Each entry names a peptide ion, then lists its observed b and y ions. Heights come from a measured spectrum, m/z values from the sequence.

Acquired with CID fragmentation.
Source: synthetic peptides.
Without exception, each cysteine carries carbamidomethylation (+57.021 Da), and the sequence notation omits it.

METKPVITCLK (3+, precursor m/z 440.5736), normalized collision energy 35
• 260.197  2 (y2)
• 261.090  24 (b2)
• 317.683  4 (y5++)
• 343.681  6 (b6++)
• 362.138  2 (b3)
• 400.223  5 (b7++)
• 415.744  14 (y7++)
• 420.228  6 (y3)
• 479.791  6 (y8++)
• 521.275  52 (y4)
• 530.315  86 (y9++)
• 530.762  65 (b9++)
• 594.836  100 (y10++)
• 634.359  17 (y5)
• 686.354  6 (b6)
• 733.428  2 (y6)
• 799.438  1 (b7)
• 830.480  33 (y7)

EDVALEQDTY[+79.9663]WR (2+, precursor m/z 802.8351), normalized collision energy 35
• 245.077  4 (b2)
• 344.145  5 (b3)
• 361.198  21 (y2)
• 415.182  5 (b4)
• 474.684  8 (y6++)
• 528.266  19 (b5)
• 539.206  4 (y7++)
• 595.748  5 (y8++)
• 604.228  22 (y3)
• 631.266  17 (y9++)
• 657.309  19 (b6)
• 680.800  18 (y10++)
• 705.276  17 (y4)
• 738.314  55 (y11++)
• 785.368  100 (b7)
• 820.303  33 (y5)
• 900.395  6 (b8)
• 948.361  15 (y6)
• 1001.442  6 (b9)
• 1077.404  33 (y7)
• 1190.488  28 (y8)
• 1244.472  9 (b10)
• 1261.525  13 (y9)
• 1360.593  2 (y10)
• 1430.551  8 (b11)
• 1475.620  6 (y11)

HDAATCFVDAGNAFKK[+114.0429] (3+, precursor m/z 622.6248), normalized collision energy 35
• 198.087  1 (b4++)
• 248.611  3 (b5++)
• 253.093  4 (b2)
• 261.156  22 (y1)
• 268.663  2 (y3++)
• 304.182  3 (y4++)
• 324.130  2 (b3)
• 328.626  4 (b6++)
• 361.203  6 (y5++)
• 389.251  24 (y2)
• 389.714  13 (y6++)
• 395.167  9 (b4)
• 402.161  22 (b7++)
• 425.233  12 (y7++)
• 451.695  44 (b8++)
• 482.746  20 (y8++)
• 496.215  19 (b5)
• 509.208  33 (b9++)
• 532.280  22 (y9++)
• 536.319  70 (y3)
• 544.727  30 (b10++)
• 573.238  22 (b11++)
• 605.814  29 (y10++)
• 607.356  61 (y4)
• 630.259  8 (b12++)
• 656.246  56 (b6)
• 665.778  95 (b13++)
• 685.830  8 (y11++)
• 721.399  41 (y5)
• 736.354  5 (y12++)
• 739.312  18 (b14++)
• 771.872  6 (y13++)
• 778.421  83 (y6)
• 803.314  100 (b7)
• 807.391  11 (y14++)
• 849.458  21 (y7)
• 864.904  11 (y15++)
• 902.383  30 (b8)
• 964.485  47 (y8)
• 1017.409  26 (b9)
• 1063.553  4 (y9)
• 1088.447  4 (b10)
• 1145.468  2 (b11)
• 1330.548  3 (b13)
• 1477.616  4 (b14)

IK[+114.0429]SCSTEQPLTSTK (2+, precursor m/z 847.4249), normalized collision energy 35
• 335.193  9 (y3)
• 356.229  17 (b2)
• 436.240  12 (y4)
• 443.261  8 (b3)
• 549.324  2 (y5)
• 603.292  5 (b4)
• 629.808  2 (b10++)
• 646.377  75 (y6)
• 690.324  4 (b5)
• 774.436  15 (y7)
• 790.883  15 (y13++)
• 791.372  38 (b6)
• 903.478  15 (y8)
• 920.414  13 (b7)
• 1004.526  15 (y9)
• 1048.473  40 (b8)
• 1091.558  18 (y10)
• 1145.526  2 (b9)
• 1251.589  24 (y11)
• 1258.610  12 (b10)
• 1338.621  100 (y12)
• 1359.657  12 (b11)
• 1446.689  3 (b12)
• 1547.737  2 (b13)

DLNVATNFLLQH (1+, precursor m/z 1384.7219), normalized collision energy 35
• 397.219  5 (y3)
• 442.230  6 (b4)
• 510.303  25 (y4)
• 513.267  4 (b5)
• 614.314  8 (b6)
• 657.372  31 (y5)
• 728.357  10 (b7)
• 771.415  39 (y6)
• 872.462  53 (y7)
• 875.426  74 (b8)
• 943.500  67 (y8)
• 988.510  84 (b9)
• 1042.568  20 (y9)
• 1101.594  100 (b10)
• 1156.611  29 (y10)
• 1229.652  62 (b11)
• 1269.695  68 (y11)

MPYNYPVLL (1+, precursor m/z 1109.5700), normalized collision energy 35
• 392.164  8 (b3)
• 441.307  31 (y4)
• 506.207  12 (b4)
• 604.370  39 (y5)
• 669.270  100 (b5)
• 718.413  4 (y6)
• 766.323  7 (b6)
• 865.391  44 (b7)
• 881.477  8 (y7)
• 978.529  90 (y8)

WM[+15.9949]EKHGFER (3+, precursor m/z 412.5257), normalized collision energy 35
• 175.119  24 (y1)
• 226.119  3 (y3++)
• 304.162  15 (y2)
• 323.159  70 (y5++)
• 334.122  15 (b2)
• 364.663  18 (b5++)
• 387.206  39 (y6++)
• 393.174  42 (b6++)
• 451.230  36 (y3)
• 451.728  18 (y7++)
• 463.165  18 (b3)
• 466.708  6 (b7++)
• 508.251  67 (y4)
• 525.245  100 (y8++)
• 531.229  61 (b8++)
• 591.260  6 (b4)
• 645.310  15 (y5)